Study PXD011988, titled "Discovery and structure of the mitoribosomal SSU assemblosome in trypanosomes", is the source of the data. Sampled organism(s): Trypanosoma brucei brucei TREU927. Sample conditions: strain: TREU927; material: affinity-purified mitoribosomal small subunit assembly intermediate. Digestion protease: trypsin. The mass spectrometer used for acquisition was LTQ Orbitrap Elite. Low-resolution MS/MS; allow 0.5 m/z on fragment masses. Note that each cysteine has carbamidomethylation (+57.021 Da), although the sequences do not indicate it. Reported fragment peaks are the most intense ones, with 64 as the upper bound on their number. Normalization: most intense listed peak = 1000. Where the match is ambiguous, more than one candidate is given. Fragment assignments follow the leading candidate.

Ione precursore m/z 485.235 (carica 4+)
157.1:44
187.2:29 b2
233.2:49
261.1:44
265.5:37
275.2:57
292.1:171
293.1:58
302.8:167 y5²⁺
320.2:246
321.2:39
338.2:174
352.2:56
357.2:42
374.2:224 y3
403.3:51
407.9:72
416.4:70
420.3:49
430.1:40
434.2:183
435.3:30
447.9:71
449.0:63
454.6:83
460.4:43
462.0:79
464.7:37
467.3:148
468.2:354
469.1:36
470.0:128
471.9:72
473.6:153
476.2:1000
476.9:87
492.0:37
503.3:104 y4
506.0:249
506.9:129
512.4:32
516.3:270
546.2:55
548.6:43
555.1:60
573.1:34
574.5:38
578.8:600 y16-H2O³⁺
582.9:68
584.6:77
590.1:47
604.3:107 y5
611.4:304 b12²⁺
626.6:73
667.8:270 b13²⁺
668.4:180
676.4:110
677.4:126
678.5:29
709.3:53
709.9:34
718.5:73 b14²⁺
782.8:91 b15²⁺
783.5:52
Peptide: GEAFHQSHAQAGLTEAQR
P(correct): 99%
Modifications: none; Elemental formula: C81H124N28O28; Cleavages seen: 5 of 17; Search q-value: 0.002; Source protein: Uncharacterized protein (Tb07.13M20.300, Q57YB5); Species: Trypanosoma brucei; Precursor neutral mass: 1936.911 Da